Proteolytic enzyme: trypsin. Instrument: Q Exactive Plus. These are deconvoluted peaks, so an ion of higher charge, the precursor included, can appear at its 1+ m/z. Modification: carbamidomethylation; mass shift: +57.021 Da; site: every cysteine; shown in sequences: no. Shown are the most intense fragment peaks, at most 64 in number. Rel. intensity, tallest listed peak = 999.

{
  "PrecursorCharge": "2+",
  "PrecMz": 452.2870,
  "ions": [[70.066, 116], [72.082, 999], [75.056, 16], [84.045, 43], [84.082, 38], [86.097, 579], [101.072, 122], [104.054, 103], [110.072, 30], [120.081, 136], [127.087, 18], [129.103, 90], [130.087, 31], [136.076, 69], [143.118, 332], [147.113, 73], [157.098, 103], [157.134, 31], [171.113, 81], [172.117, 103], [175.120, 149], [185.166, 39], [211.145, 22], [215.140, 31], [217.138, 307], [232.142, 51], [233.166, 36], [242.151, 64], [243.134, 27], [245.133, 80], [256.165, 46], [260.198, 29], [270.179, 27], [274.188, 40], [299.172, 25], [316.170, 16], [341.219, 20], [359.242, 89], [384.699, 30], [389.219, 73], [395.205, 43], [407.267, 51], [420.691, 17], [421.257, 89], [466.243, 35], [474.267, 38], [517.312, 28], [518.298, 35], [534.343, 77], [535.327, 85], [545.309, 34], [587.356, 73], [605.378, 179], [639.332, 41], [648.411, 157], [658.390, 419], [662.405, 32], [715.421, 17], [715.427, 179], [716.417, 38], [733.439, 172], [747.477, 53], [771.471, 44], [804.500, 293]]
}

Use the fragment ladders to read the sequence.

The uncharged mass of the precursor at m/z 452.2870 (2+) is 902.559 Da.

y ladder as read from the C-terminus, with water plus a proton (19.018) as the base:
y1 147.113: +128.095 = K
y2 260.198: +113.085 = L/I
y3 407.267: +147.069 = F
y4 535.327: +128.060 = Q
y5 648.411: +113.084 = L/I
y6 747.477: +99.066 = V
y7 804.500: +57.023 = G
Between the last y ion and the whole peptide (MH+): 99.07 = V

b series, N-terminal residue first, counted from a proton (1.007):
b? 157.098: +156.091 = a gap that may be R, or G + V (this step gives no order)
b? 256.165: +99.067 = V

Matched peptide: VGVIQFIK. Calculated mass: 902.559 Da. The mass differences alone cannot distinguish L from I.

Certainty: high
Ions assigned: immonium V (72.082), immonium Q-NH3 (84.045), immonium K-NH3 (84.082), immonium L/I (86.097), immonium Q (101.072), immonium F (120.081), a2 (129.103), y1-NH3 (130.087), y1 (147.113), b2 (157.098), internal IQ (242.151), b3 (256.165), y2 (260.198), internal VIQ (341.219), internal IQF (389.219), y3 (407.267), y4-H2O (517.312), y4-NH3 (518.298), y4 (535.327), y5 (648.411), y6 (747.477), y7 (804.500)